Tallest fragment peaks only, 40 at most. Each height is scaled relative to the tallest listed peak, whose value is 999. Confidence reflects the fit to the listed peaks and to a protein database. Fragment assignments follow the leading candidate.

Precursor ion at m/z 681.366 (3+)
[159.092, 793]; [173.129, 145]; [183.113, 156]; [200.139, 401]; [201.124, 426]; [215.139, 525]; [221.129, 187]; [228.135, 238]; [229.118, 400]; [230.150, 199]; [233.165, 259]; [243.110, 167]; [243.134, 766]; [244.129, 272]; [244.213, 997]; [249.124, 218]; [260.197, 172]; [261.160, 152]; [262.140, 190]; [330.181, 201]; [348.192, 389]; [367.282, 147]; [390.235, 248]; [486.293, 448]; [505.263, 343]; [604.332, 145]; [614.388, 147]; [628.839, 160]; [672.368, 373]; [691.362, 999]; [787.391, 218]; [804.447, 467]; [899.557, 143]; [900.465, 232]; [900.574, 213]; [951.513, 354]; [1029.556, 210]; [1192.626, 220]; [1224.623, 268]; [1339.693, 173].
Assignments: y2 +LK (260.197) | y4 +PE (486.293) | y5 +K (614.388) | y9 (1029.556) | y10 +Y (1192.626) | y11 +F (1339.693) | b2 +IE (243.134) | a2 (215.139) | int IFS-H2O (330.181) | int IFS (348.192)
Top hit: IEIFSLFYNDSVKPELK
Conf.: 90%
Lower-ranked matches: none found
Modifications: none
Chemical formula: C97H148N20O28
Theoretical neutral mass: 2041.0772 Da
Explained intensity: 25%
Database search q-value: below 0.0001
Protein's organism: Entamoeba histolytica

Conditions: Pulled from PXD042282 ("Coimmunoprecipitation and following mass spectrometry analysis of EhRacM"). Sample organism: Entamoeba histolytica HM-1:IMSS. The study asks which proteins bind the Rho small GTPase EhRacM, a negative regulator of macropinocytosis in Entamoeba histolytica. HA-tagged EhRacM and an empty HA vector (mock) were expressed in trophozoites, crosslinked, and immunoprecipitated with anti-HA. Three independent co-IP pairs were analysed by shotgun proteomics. DSP crosslinking, anti-HA agarose immunoprecipitation, HA-peptide elution; SP3 cleanup, reduction/alkylation, on-bead trypsin digestion; nanoLC C18 reverse-phase, Orbitrap Fusion Lumos DDA with HCD; Mascot/Scaffold search. Recorded for this sample: strain: HM-1:IMSS; material: trophozoites; genotype: HA-EhRacM overexpression; treatment: DSP crosslinking; medium: BIS medium; extract: anti-HA co-immunoprecipitation eluate. The digest was prepared with trypsin. The mass spectrometer was Orbitrap Fusion Lumos.